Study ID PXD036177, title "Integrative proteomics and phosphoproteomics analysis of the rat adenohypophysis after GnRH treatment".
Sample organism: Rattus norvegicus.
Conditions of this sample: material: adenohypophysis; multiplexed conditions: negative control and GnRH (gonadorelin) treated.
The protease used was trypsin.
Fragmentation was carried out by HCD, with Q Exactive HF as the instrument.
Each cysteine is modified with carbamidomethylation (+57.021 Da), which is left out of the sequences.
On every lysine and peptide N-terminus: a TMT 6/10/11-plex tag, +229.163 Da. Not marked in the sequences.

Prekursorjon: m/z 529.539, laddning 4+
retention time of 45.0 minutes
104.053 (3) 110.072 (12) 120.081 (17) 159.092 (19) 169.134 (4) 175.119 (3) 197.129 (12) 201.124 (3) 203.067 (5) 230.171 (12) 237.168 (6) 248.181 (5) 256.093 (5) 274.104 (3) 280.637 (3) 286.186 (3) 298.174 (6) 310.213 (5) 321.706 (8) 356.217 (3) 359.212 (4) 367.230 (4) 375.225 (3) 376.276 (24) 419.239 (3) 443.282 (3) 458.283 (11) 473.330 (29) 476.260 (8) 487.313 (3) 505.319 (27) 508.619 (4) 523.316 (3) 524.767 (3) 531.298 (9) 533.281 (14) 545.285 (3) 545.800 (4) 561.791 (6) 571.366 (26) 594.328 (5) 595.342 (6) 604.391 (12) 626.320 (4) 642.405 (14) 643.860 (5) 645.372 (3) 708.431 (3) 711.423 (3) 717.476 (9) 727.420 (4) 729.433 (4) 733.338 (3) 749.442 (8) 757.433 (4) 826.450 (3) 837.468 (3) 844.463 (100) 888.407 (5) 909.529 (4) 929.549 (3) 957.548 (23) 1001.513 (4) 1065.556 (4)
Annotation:
- 376.28: y1 +K
- 505.32: y2 +E
- 604.39: y3 +V
- 717.48: y4 +L
- 367.23: b1 +H
- 595.34: b3 +LD
- 298.17: b3^2
- 708.43: b4 +L
- 837.47: b5 +E
- 419.24: b5^2
- 476.26: b6^2 +N
- 1065.56: b7 +N
- 533.28: b7^2
- 626.32: b8^2 +W
- 487.31: y2-H2O
- 524.77: b7-NH3^2
- 104.05: immonium M
- 110.07: immonium H
- 159.09: immonium W
- 230.17: whole tag
Candidate: HLDLENNWM[Oxidation]LVEK
Probability correct: 99%
Formula: C89[13C]8H153N21[15N]2O27S
Calculated monoisotopic mass: 2114.1236 Da
Explained intensity: 32%
Cleavages seen: 11 of 12
From protein: Adenosine kinase (Adk, Q64640)
Observed mass: 2114.127 Da
Order not fixed by the main ion series: L2-D3